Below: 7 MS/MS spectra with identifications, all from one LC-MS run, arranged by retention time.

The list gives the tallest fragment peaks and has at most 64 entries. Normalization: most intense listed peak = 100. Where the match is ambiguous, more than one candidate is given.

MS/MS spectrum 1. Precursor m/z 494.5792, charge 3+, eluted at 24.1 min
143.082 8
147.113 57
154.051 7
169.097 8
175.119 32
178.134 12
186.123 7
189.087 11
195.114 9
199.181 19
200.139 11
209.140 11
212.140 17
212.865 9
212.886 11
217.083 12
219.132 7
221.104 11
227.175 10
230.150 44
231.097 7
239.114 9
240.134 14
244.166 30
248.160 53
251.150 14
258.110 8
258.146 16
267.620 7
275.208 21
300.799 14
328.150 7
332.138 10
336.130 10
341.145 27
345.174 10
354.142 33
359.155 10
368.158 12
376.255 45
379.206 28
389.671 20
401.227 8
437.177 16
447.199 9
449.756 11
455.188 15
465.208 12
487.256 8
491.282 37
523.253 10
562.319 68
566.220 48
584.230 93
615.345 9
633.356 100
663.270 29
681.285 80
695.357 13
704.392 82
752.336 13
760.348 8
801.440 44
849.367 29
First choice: SEHTEPPAAADTKK - firm, 99%
Molecular formula: C62H100N18O24
Cleavages seen: 12 of 13
Protein's organism: Rattus norvegicus
Order taken from the database: S1-E2
Peaks accounted for:
147.113  y1
275.208  y2
376.255  y3
491.282  y4
562.319  y5
633.356  y6
704.392  y7
801.440  y8
401.227  y8²⁺
449.756  y9²⁺
217.083  b2
354.142  b3
455.188  b4
584.230  b5
681.285  b6
341.145  b6²⁺
389.671  b7²⁺
849.367  b8
615.345  y6-H2O
336.130  b3-H2O
437.177  b4-H2O
566.220  b5-H2O
663.270  b6-H2O
332.138  b6-H2O²⁺
189.087  a2
143.082  int(AA)
169.097  int(PA)
195.114  int(PP)
212.140  int(TK-H2O)
221.104  int(HT-H2O)
230.150  int(TK)
231.097  int(TE)
239.114  int(HT)
240.134  int(PAA)
258.110  int(AAD)
328.150  int(TEP)
345.174  int(DTK)
359.155  int(AADT)
368.158  int(EHT)
465.208  int(HTEP)
523.253  int(PPAAAD)

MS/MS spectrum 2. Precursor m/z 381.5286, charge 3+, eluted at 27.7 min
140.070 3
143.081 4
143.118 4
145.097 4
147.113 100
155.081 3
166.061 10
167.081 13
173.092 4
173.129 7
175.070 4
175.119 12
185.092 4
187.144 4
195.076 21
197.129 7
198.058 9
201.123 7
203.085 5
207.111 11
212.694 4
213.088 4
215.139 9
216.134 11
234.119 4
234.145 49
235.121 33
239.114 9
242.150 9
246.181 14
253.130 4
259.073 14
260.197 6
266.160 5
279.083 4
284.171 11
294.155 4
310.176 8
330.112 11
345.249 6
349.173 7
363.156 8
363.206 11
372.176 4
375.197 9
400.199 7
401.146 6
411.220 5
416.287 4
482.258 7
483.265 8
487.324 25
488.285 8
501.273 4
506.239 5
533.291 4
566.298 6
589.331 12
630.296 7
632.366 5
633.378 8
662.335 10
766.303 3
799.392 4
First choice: LETHEEASVK - firm, 98%
Molecular formula: C48H79N13O19
Cleavages seen: 5 of 9
Protein's organism: Rattus norvegicus
Order taken from the database: L1-T3, E6-S8
Peaks accounted for:
147.113  y1
246.181  y2
533.291  y5
662.335  y6
799.392  y7
400.199  y7²⁺
506.239  y9-H2O²⁺
215.139  a2

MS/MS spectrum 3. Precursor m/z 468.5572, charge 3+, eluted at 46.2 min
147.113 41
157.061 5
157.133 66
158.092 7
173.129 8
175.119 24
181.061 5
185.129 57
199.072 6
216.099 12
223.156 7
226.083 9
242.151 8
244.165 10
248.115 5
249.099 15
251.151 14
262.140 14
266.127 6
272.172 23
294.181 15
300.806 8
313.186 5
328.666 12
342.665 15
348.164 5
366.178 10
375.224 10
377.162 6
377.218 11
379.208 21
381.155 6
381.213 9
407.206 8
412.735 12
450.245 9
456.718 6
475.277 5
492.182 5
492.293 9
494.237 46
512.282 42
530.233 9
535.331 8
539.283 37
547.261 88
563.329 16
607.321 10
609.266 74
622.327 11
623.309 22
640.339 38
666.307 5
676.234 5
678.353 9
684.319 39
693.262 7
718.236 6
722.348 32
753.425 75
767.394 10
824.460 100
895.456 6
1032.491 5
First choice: NEQHQDLASSFK - good, 90%
Molecular formula: C59H90N18O22
Cleavages seen: 6 of 11
Order taken from the database: N1-H4, D6-L7, A8-S9
Peaks accounted for:
147.113  y1
294.181  y2
381.213  y3
539.283  y5
767.394  y7
895.456  y8
226.083  b2-H2O
492.182  b4-NH3
216.099  a2
Further peaks fit a co-eluting peptide: IAIQHLDK, charge 2, m/z 469.28; its peaks: b2 185.129, y2 262.140, y3 375.224, y4 512.282, b5 563.329, y5 640.339, y6 753.425, y7 824.460

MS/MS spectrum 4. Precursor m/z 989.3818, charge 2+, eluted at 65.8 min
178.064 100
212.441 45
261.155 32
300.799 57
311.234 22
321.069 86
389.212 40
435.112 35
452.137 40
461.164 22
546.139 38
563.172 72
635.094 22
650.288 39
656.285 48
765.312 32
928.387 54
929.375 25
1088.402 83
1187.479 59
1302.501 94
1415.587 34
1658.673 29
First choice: C[Carbamidomethyl]C[Carbamidomethyl]NQLDVC[Carbamidomethyl]YDTC[Carbamidomethyl]GANK - firm, 99%
Molecular formula: C76H120N24O30S4
Cleavages seen: 11 of 15
Protein's organism: Rattus norvegicus
Order taken from the database: T11-C12, G13-A14, N15-K16
Peaks accounted for:
261.155  y2
389.212  y4
650.288  y6
765.312  y7
928.387  y8
1088.402  y9
1187.479  y10
1302.501  y11
1415.587  y12
321.069  b2
435.112  b3
563.172  b4
546.139  b4-NH3

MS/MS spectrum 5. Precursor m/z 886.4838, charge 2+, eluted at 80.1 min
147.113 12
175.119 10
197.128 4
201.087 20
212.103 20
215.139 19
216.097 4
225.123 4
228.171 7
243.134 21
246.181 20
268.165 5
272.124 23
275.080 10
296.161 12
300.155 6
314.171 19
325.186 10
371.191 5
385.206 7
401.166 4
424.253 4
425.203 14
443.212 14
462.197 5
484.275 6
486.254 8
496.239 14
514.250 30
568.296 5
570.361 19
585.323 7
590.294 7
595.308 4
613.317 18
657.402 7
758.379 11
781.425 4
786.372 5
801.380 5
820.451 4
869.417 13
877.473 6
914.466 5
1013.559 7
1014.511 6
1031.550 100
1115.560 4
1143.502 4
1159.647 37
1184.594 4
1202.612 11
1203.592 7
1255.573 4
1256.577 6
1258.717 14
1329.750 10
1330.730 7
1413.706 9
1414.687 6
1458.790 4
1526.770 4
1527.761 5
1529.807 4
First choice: ELAEAVKPNYSPNIVK - firm, 99%
Molecular formula: C80H130N20O25
Cleavages seen: 12 of 15
Protein's organism: Rattus norvegicus
Order taken from the database: E1-L2, P8-N9, P12-N13
Peaks accounted for:
147.113  y1
246.181  y2
570.361  y5
820.451  y7
1031.550  y9
1159.647  y10
1258.717  y11
1329.750  y12
1458.790  y13
243.134  b2
314.171  b3
443.212  b4
514.250  b5
613.317  b6
1115.560  b10
1202.612  b11
1413.706  b13
1526.770  b14
228.171  y2-H2O
1014.511  y9-NH3
225.123  b2-H2O
296.161  b3-H2O
425.203  b4-H2O
496.239  b5-H2O
595.308  b6-H2O
1184.594  b11-H2O
215.139  a2
486.254  a5
585.323  a6
877.473  precursor-H2O²⁺
201.087  int(AE)
212.103  int(PN)
272.124  int(AEA)
300.155  int(EAV)
325.186  int(PNI)
371.191  int(AEAV)
385.206  int(LAEA)
424.253  int(PNIV)
462.197  int(PNYS)
1527.761  b14+i

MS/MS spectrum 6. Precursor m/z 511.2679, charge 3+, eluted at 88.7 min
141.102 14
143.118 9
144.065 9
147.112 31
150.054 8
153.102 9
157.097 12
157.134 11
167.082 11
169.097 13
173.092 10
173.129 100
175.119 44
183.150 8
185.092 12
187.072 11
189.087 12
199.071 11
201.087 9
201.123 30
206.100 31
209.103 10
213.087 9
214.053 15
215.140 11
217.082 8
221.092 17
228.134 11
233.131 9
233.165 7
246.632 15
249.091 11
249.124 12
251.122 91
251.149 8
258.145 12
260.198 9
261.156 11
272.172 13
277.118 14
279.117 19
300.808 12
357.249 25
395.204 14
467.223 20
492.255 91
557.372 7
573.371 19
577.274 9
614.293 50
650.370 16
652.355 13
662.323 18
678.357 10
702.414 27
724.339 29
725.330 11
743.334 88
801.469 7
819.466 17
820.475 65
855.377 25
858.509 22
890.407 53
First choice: TM[Oxidation]EALEFHTVPLK - good, 90%
Molecular formula: C69H110N16O21S
Cleavages seen: 5 of 12
Protein's organism: Rattus norvegicus
Order taken from the database: T1-M2, E3-H8, T9-V10
Peaks accounted for:
147.112  y1
260.198  y2
357.249  y3
557.372  y5
249.091  b2
185.092  b2-CH4SO
221.092  a2

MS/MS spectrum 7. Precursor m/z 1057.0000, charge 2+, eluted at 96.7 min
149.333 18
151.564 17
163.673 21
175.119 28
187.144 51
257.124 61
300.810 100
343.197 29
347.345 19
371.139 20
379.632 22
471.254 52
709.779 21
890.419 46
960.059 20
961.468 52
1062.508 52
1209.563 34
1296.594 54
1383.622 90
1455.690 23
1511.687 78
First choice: TIQQMQSSFTASEQELER - firm, 99%
Molecular formula: C87H141N25O34S
Cleavages seen: 10 of 17
Protein's organism: Rattus norvegicus
Order taken from the database: T1-Q3, S12-E17
Peaks accounted for:
175.119  y1
890.419  y7
961.468  y8
1062.508  y9
1209.563  y10
1296.594  y11
1383.622  y12
1511.687  y13
343.197  b3
471.254  b4
187.144  a2
257.124  int(QQ)

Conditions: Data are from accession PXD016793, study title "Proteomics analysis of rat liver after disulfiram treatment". Source species: Rattus norvegicus. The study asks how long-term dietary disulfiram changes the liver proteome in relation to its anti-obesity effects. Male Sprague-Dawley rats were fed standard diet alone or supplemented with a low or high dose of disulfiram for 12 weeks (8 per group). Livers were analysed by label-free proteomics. Sample details: strain: Sprague-Dawley; material: liver; treatment: none (standard diet alone); dose: 0 mg/kg body weight; medium: standard diet; time: 12 weeks. The protease here was trypsin. The fragmentation method was HCD, and the measurements were made on Q Exactive.